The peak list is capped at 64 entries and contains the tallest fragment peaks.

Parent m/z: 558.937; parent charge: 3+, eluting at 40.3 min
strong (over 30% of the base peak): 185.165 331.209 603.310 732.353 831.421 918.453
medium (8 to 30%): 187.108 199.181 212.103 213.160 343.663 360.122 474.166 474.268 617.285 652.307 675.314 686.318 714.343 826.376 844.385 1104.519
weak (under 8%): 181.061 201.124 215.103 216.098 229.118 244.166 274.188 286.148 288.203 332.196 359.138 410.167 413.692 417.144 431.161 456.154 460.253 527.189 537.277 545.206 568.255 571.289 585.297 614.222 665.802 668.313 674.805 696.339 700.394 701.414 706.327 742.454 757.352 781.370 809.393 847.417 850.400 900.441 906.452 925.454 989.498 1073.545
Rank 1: LVGGPM[+15.9949]DASVEEE[+14.0157]GVR 70% / LVGGPM[+15.9949]DASVEE[+14.0157]EGVR 15% / other 15%
Same sequence; the site is what is uncertain.
Protein's organism: Homo sapiens; Observed mass: 1673.789 Da
Identified fragments (first sequence):
a2: 185.165
int(SV): 187.108
int(VE-CO): 201.124
int(GGP): 212.103
b2: 213.160
int(VE): 229.118
y2: 274.188
y3: 331.209
int(GGPM[+15.9949]): 359.138
int(PM[+15.9949]D): 360.122
int(GPM[+15.9949]D): 417.144
int(PM[+15.9949]DA): 431.161
y4: 474.268
b6: 571.289
y5-H2O: 585.297
y5: 603.310
y12-H2O++: 665.802
b7-H2O: 668.313
y12++: 674.805
b7: 686.318
y6-H2O: 714.343
y6: 732.353
b8: 757.352
y15++: 781.370
b9-H2O: 826.376
y7: 831.421
b9: 844.385
y8-H2O: 900.441
y8: 918.453
b10-H2O: 925.454
y9: 989.498
y10: 1104.519

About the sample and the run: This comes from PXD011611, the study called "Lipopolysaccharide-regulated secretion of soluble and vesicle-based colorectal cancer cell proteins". This sample is of Homo sapiens origin. Six colorectal cancer cell lines were exposed to lipopolysaccharide or left untreated to mimic perioperative bacterial product exposure. Their secretomes were split into soluble and extracellular vesicle fractions and profiled by label-free proteomics. Protease used: trypsin. The mass spectrometer used was Q Exactive, with HCD as the fragmentation method.